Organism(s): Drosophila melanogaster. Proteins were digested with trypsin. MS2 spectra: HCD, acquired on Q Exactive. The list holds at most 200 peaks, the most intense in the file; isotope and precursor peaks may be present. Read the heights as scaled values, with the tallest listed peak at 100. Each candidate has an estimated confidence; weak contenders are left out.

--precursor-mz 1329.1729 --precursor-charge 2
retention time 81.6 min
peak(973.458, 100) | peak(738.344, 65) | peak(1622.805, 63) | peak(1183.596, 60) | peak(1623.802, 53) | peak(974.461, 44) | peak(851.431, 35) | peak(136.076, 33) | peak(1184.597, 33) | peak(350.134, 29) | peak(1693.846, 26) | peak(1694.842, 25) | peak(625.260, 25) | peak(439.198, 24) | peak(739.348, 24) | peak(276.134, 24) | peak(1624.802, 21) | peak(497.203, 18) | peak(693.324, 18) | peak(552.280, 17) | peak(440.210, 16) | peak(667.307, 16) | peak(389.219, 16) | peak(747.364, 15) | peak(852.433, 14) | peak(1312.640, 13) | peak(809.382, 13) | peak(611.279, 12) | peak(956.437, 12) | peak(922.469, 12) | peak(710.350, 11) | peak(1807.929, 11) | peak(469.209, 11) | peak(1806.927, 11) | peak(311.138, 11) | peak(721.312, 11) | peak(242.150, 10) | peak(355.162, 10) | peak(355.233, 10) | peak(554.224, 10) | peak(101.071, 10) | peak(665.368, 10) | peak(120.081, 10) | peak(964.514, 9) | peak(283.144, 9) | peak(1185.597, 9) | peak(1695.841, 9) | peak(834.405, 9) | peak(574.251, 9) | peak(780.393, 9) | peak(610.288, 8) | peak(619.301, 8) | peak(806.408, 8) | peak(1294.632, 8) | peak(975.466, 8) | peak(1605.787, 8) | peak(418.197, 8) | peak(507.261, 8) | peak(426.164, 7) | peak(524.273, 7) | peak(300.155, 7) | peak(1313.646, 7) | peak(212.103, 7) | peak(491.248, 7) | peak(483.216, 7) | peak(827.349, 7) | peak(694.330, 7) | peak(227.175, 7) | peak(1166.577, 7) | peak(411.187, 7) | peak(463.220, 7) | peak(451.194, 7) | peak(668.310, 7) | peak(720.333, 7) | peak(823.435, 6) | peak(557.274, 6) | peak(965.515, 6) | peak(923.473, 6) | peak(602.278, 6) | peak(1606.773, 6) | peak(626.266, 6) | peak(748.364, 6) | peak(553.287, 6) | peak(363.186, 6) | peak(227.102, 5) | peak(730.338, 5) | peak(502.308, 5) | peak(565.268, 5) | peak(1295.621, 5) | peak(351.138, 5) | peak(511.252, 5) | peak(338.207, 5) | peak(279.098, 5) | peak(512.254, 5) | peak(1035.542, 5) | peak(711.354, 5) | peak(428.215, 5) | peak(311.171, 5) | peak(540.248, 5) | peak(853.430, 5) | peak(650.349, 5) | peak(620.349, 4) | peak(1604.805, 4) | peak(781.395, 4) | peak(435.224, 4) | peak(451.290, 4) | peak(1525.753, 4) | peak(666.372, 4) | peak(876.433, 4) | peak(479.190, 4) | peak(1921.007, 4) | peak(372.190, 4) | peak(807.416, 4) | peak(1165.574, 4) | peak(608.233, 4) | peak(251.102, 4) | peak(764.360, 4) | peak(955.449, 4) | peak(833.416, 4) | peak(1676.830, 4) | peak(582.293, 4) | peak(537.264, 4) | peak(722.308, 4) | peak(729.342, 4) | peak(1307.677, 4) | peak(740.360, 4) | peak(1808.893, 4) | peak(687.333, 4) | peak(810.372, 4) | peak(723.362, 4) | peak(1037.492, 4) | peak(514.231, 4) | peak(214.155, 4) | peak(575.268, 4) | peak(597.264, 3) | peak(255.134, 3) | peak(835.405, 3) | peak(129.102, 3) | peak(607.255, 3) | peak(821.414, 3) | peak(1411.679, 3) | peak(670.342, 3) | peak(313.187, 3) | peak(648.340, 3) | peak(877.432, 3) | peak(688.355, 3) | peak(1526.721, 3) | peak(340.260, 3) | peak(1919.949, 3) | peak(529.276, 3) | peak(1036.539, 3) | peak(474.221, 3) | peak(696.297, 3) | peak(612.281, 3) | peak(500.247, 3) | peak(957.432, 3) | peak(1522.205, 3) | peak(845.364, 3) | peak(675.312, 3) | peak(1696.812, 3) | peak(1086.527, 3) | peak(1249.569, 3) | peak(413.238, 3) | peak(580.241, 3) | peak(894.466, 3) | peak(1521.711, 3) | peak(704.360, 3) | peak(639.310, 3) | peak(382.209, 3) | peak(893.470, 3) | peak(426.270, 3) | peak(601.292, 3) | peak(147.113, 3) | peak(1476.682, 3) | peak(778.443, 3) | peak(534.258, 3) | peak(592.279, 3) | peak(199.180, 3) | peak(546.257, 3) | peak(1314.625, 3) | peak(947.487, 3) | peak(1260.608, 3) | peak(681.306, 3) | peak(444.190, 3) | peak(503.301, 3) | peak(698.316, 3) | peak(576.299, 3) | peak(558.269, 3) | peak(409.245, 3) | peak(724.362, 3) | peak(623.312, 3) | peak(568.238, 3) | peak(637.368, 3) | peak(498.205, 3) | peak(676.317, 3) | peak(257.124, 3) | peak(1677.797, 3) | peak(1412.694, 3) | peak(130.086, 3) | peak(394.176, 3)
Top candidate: ADYFQLIIAPNVEPLPEQQQSEK
ID confidence: 99%
PTMs: none
Formula: C120H185N29O39
Theoretical neutral mass: 2656.3384 Da
Matched intensity: 72%
Protein match: Double parked, isoform A (dup, Q7JVY2)
Observed mass: 2656.331 Da
Annotated peaks: 973.46 y8 | 738.34 b6 | 1622.81 y14 | 1183.60 y10 | 1623.80 y14 iso1 | 974.46 y8 iso1 | 851.43 b7 | 136.08 immonium Y | 1184.60 y10 iso1 | 350.13 b3 | 1693.85 y15 | 1694.84 y15 iso1 | 625.26 b5 | 439.20 YFQ internal | 739.35 b6 iso1 | 276.13 FQ internal | 1624.80 y14 iso2 | 497.20 b4 | 552.28 YFQL internal | 389.22 FQL internal | 747.36 y6 | 852.43 b7 iso1 | 1312.64 y11 | 611.28 PEQQQ internal | 956.44 y8-17 | 710.35 a6 | 1807.93 y16 iso1 | 469.21 a4 | 1806.93 y16 | 311.14 YF internal | 721.31 b6-17 | 242.15 QL internal | 355.16 PEQ internal | 355.23 QLI internal | 554.22 DYFQ internal | 101.07 immonium Q | 120.08 immonium F | 964.51 b8 | 283.14 YF-28 internal | 1185.60 y10 iso2 | 1695.84 y15 iso2 | 834.41 b7-17 | 619.30 y5 | 1294.63 y11-18 | 975.47 y8 iso2 | 1605.79 y14-17 | 426.16 DYF internal | 1313.65 y11 iso1 | 212.10 PN internal | 491.25 y4 | 483.22 PEQQ internal | 227.18 LI internal | 1166.58 y10-17 | 720.33 b6-18 | 823.44 a7 | 965.52 b8 iso1 | 602.28 y5-17 | 626.27 b5 iso1 | 748.36 y6 iso1 | 553.29 YFQL internal iso1 | 363.19 y3 | 227.10 EP internal | 730.34 y6-17 | 351.14 b3 iso1 | 279.10 DY internal | 1035.54 b9 | 711.35 a6 iso1 | 311.17 PNV internal | 853.43 b7 iso2 | 650.35 PNVEPL internal | 1604.81 y14-18 | 1525.75 y13 | 479.19 b4-18 | 1165.57 y10-18 | 608.23 b5-17 | 251.10 DY-28 internal | 955.45 y8-18 | 833.42 b7-18 | 1676.83 y15-17 | 537.26 PNVEP internal | 214.16 QL-28 internal | 597.26 a5 | 835.41 b7-17 iso1 | 129.10 y1-18 | 607.26 b5-18 | 340.26 LII internal | 1036.54 b9 iso1 | 474.22 y4-17 | 612.28 PEQQQ internal iso1 | 957.43 y8-17 iso1 | 382.21 APNV internal | 601.29 y5-18 | 147.11 y1 | 199.18 LI-28 internal | 947.49 b8-17 | 698.32 PEQQQS internal | 498.21 b4 iso1 | 257.12 QQ internal | 130.09 y1-17